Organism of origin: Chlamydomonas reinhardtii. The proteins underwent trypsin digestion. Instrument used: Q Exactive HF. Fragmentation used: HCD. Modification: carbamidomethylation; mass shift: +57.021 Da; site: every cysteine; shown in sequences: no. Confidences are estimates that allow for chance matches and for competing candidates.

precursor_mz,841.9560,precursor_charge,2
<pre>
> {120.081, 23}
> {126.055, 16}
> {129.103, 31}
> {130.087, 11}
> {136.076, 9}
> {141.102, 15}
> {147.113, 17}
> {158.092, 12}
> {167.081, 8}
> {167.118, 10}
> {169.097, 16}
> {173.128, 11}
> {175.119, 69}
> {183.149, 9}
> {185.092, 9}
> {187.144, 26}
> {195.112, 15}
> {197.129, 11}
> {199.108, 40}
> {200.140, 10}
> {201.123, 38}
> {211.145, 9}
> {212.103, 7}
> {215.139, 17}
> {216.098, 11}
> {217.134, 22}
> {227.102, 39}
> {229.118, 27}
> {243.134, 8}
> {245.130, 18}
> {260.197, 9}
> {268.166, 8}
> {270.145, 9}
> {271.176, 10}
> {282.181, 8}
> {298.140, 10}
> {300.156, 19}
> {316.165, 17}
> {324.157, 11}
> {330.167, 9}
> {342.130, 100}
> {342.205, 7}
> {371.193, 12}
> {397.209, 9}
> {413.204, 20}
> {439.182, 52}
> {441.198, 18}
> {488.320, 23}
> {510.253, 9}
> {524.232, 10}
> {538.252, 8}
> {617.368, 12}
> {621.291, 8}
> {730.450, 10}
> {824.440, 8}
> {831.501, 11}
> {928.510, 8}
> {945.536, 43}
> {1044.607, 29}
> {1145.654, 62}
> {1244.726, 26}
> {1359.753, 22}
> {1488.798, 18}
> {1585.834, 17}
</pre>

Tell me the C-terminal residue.
The residue is arginine (R).

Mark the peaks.
175.119 [y1+ +R], 488.320 [y4+ +SLL], 617.368 [y5+ +E], 730.450 [y6+ +I], 831.501 [y7+ +T], 945.536 [y8+ +N], 1044.607 [y9+ +V], 1145.654 [y10+ +T], 1244.726 [y11+ +V], 1359.753 [y12+ +D], 1488.798 [y13+ +E], 1585.834 [y14+ +P], 195.112 [b2+ +PP], 324.157 [b3+ +E], 439.182 [b4+ +D], 538.252 [b5+ +V], 158.092 [y1-NH3+], 271.176 [y2-NH3+], 928.510 [y8-NH3+], 621.291 [b6-H2O+], 167.118 [a2+], 330.167 [internal IES], 342.130 [internal PED], 441.198 [internal PEDV]

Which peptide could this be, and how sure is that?
* PPEDVTVNTIESLLR	very strong, 99%

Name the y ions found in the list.
y1, y4, y5, y6, y7, y8, y9, y10, y11, y12, y13 and y14.

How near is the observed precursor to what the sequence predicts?
Referenced to the computed m/z of 841.9516, the error is +5.2 ppm.